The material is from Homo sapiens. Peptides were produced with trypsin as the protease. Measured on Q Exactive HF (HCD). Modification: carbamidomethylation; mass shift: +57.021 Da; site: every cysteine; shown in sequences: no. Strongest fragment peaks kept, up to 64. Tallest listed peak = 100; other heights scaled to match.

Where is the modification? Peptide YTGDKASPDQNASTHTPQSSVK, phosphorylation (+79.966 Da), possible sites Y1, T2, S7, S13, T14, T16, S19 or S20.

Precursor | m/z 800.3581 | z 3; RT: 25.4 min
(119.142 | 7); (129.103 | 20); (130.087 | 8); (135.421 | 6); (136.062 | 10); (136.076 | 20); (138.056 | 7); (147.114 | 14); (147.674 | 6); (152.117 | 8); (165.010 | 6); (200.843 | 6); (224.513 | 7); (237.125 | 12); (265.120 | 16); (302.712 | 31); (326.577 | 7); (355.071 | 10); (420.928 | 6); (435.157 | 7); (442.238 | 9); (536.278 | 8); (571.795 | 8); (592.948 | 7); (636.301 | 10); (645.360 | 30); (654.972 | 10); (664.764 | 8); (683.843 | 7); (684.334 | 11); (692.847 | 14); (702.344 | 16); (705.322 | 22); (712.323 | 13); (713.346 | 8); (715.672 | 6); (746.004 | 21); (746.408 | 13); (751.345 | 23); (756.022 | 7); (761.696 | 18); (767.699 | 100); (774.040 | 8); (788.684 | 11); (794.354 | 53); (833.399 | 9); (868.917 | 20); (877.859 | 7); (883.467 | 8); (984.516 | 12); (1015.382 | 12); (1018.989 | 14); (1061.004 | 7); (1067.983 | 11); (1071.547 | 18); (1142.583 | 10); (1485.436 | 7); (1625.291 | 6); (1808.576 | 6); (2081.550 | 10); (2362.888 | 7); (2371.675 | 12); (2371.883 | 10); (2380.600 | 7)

The modification sits at S7, so the peptide is YTGDKAS(ph)PDQNASTHTPQSSVK. The ions b2 at 265.120, b6 at 636.301 and y20 2+ at 1067.983 fit S7 and not T2. On the basis of b2 at 265.120, b6 at 636.301 and y20 2+ at 1067.983, the site that fits is S7, not Y1. Judged by y13 2+ at 692.847, b9 at 1015.382 and y10 at 1071.547, the fit is to S7 and not to S13.

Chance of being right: 99%
Ion assignments:
147.11  y1
645.36  y6
746.41  y7
883.47  y8
442.24  y8 2+
984.52  y9
1071.55  y10
536.28  y10 2+
1142.58  y11
571.80  y11 2+
692.85  y13 2+
1067.98  y20 2+
712.32  y20 3+
746.00  y21 3+
265.12  b2
636.30  b6
1015.38  b9
664.76  b12 2+
877.86  b16 2+
129.10  y1-H2O
130.09  y1-NH3
683.84  y13-H2O 2+
684.33  y13-NH3 2+
833.40  y16-H3PO4 2+
868.92  y17-H3PO4 2+
1018.99  y20-H3PO4 2+
705.32  b7-H3PO4
237.13  a2
767.70  p-H3PO4 3+
794.35  p-H2O 3+
136.08  imm. Y